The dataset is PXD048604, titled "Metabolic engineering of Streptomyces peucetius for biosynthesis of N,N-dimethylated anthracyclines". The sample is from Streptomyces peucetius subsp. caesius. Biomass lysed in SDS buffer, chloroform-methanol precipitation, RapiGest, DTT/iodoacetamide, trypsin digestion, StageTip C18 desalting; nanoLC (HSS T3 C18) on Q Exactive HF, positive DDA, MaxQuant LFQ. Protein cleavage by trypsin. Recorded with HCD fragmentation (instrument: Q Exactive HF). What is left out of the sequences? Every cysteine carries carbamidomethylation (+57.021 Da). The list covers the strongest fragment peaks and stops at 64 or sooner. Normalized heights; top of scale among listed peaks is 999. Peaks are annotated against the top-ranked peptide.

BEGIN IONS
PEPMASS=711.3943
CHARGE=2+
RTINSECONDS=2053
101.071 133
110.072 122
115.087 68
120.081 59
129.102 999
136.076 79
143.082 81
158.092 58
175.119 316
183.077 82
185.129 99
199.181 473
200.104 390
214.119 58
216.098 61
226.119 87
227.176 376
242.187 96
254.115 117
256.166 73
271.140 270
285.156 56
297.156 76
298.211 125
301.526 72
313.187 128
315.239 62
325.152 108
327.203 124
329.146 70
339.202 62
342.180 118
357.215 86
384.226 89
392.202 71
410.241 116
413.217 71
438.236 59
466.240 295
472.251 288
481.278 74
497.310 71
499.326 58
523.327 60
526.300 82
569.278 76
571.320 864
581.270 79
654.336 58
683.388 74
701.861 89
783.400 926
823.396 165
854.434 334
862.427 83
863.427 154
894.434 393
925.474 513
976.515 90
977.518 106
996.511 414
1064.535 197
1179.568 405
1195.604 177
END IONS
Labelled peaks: y1 +R at 175.119; y4 +PAE at 472.251; y5 +V at 571.320; y7 +PD at 783.400; y7++ at 392.202; y8 +A at 854.434; y9 +A at 925.474; y10 +A at 996.511; y12 +AQ at 1195.604; b2 +LI at 227.176; b3 +A at 298.211; b5 +QA at 497.310; y1-NH3 at 158.092; a2 at 199.181; internal-AA-CO at 115.087; internal-AA at 143.082; internal-IA at 185.129; internal-AQ at 200.104; internal-AAA at 214.119; internal-AQA at 271.140; internal-IAQ at 313.187; internal-AQAA at 342.180; internal-IAQA at 384.226; Q immonium at 101.071
ID: LIAQAAAPDVPAER [confident, 99%]
Molecular formula: C62H104N18O20; Calculated monoisotopic mass: 1420.7674 Da; Mass error: +4.7 ppm; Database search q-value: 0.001; Species: Streptomyces peucetius; Measured neutral mass: 1420.774 Da; Order not shown by the fragments: P8-D9, P11-E13